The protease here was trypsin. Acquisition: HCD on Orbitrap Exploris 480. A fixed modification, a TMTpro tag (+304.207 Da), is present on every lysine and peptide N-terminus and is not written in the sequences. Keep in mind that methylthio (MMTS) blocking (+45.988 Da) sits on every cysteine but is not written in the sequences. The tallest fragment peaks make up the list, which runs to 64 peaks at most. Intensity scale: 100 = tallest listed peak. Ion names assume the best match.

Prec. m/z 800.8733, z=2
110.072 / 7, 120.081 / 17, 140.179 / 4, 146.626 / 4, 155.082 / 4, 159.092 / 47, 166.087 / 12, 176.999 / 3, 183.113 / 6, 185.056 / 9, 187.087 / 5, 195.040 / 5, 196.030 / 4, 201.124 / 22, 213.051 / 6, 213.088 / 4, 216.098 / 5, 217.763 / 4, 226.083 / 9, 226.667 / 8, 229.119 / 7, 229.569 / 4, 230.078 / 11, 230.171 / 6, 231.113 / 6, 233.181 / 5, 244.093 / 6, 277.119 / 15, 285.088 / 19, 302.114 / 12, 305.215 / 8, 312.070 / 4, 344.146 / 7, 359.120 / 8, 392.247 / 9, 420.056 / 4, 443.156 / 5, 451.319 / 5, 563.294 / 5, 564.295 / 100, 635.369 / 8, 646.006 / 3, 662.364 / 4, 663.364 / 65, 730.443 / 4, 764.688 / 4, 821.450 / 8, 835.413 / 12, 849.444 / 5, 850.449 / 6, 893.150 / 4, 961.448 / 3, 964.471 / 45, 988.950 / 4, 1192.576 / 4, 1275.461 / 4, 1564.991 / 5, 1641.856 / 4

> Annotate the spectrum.
- 120.08: immonium F
- 159.09: immonium W
- 166.09: y1
- 201.12: int. DI-CO
- 216.10: int. NE-CO
- 226.08: int. NE-H2O
- 229.12: int. DI
- 230.08: int. DN
- 244.09: int. NE
- 277.12: y2-H2O
- 302.11: int. WD
- 305.22: whole tag
- 344.15: int. DID
- 359.12: int. DNE
- 392.25: b1
- 564.30: b3
- 635.37: a4
- 663.36: b4
- 821.45: a5
- 849.44: b5
- 964.47: b6
- 1192.58: b8

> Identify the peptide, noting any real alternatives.
SGDVWDIDNEF, probability 99%

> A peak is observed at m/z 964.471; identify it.
m/z 964.471 represents b6, namely the first 6 residues (SGDVWD), charge 1+.

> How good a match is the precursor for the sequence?
The calculated m/z equals 800.8762; accordingly, the error equals -3.6 ppm.